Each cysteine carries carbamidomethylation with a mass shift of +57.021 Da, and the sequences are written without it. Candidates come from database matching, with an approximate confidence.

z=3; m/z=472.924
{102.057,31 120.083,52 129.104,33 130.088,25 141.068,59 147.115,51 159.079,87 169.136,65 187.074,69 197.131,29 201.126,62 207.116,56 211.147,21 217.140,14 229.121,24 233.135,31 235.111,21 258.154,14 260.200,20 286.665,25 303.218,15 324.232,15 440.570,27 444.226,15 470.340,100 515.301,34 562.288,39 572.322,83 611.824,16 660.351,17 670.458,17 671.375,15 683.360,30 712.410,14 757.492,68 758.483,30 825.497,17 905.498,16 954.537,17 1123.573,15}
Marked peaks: {"102.057": "imm(E)", "120.083": "imm(F)", "129.104": "y1-H2O", "130.088": "y1-NH3", "147.115": "y1", "201.126": "a2", "229.121": "b2", "712.410": "y6", "825.497": "y7", "954.537": "y8"}
Best match: VESFELDHTIVK
Confidence in the match: 0.90
Mods: none | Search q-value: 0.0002 | Order not shown by the fragments: V1-E2, S3-F4, D7-V11
Probable second peptide in the scan: VPVSMFSVGPDRK/3 at m/z 473.59, with b2 197.131, y2 303.218, y4 515.301, y5 572.322, y8 905.498, y10 1123.573

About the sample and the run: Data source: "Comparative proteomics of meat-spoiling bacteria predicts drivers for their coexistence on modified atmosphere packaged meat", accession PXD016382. Sample conditions: material: bacterial cells; medium: meat simulation medium; time: exponential growth phase. The digesting enzyme was trypsin. The instrument in this experiment was Q Exactive HF-X; ions were fragmented by HCD.